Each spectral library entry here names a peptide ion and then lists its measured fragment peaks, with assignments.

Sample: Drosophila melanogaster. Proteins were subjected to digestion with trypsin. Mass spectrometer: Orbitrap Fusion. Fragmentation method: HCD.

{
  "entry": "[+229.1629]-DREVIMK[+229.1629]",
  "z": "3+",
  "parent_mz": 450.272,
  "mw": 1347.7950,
  "ms2": [[218.151, 67], [219.148, 70], [221.138, 84], [221.161, 72], [230.171, 709, "intact tag"], [237.157, 113], [251.154, 471, "b2^2"], [272.154, 62], [273.214, 67], [286.152, 68, "int RE"], [301.678, 555], [307.162, 71, "b3-NH3^2"], [315.676, 414, "b3^2"], [345.199, 221, "b1"], [351.213, 238], [362.226, 92], [364.719, 61], [365.210, 160, "b4^2"], [376.278, 659, "y1"], [407.755, 280], [421.753, 132, "b5^2"], [459.279, 100], [484.275, 203, "b2-NH3"], [487.274, 71, "b6^2"], [496.280, 356], [502.814, 149, "y6^2"], [507.319, 1000, "y2"], [560.328, 80], [585.324, 132], [587.835, 63], [588.838, 66], [595.847, 167], [596.347, 371], [597.349, 419], [613.319, 505, "b3-NH3"], [620.405, 269, "y3"], [684.394, 77], [712.389, 272, "b4-NH3"], [719.475, 78, "y4"], [825.475, 65, "b5-NH3"]]
}
Assignment confidence: secure

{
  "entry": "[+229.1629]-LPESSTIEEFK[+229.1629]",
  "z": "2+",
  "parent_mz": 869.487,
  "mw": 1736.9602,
  "ms2": [[136.076, 29], [173.150, 35], [175.119, 74], [175.156, 28], [176.160, 51], [186.153, 37], [188.160, 59], [227.103, 40, "int PE"], [230.170, 1000, "intact tag"], [248.181, 66], [314.134, 31, "int PES"], [315.259, 356, "a1"], [331.218, 63], [343.254, 364, "b1"], [361.198, 81], [376.275, 270, "y1"], [444.302, 64], [473.328, 28], [484.204, 37], [523.344, 141, "y2"], [543.370, 36], [569.349, 41, "b3"], [643.361, 39], [652.387, 102, "y3"], [756.445, 28], [781.429, 139, "y4"], [801.402, 31], [844.462, 49, "b6"], [860.483, 30, "prec-H2O^2"], [894.514, 66, "y5"], [957.545, 30, "b7"], [995.561, 42, "y6"], [1082.593, 40, "y7"], [1086.588, 43, "b8"], [1169.624, 60, "y8"], [1195.583, 27], [1215.630, 42, "b9"], [1395.719, 260, "y10"], [1579.838, 37], [1580.838, 60]]
}
Assignment confidence: secure